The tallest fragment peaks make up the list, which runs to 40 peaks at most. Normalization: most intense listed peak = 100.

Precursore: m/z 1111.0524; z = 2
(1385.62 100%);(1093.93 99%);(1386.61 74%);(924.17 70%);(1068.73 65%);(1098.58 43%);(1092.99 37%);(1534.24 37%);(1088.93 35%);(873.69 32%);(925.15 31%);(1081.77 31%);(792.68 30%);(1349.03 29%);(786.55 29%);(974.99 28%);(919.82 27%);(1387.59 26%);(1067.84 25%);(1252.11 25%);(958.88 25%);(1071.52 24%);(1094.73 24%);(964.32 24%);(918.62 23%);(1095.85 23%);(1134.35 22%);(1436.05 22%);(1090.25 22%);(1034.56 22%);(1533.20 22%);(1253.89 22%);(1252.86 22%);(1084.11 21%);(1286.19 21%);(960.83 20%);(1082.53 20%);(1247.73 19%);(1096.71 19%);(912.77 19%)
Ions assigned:
- y6, 786.55
- y7 +S, 873.69
- b7, 792.68
- b11, 1349.03
- b12 +S, 1436.05
Peptide call: AIDILHEIEQWSPEEQQR [0.90]
Modifications: none; Elemental formula: C97H149N27O33; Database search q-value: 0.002

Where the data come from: Species of origin: Selaginella moellendorffii. Conditions of this sample: run type: fraction series; material: green tissue; extract: native protein extract, size exclusion chromatography; fraction: SEC fraction 30. enzyme=trypsin. Data acquired on Orbitrap Fusion Lumos. MS2 resolution: low (0.5 m/z tolerance).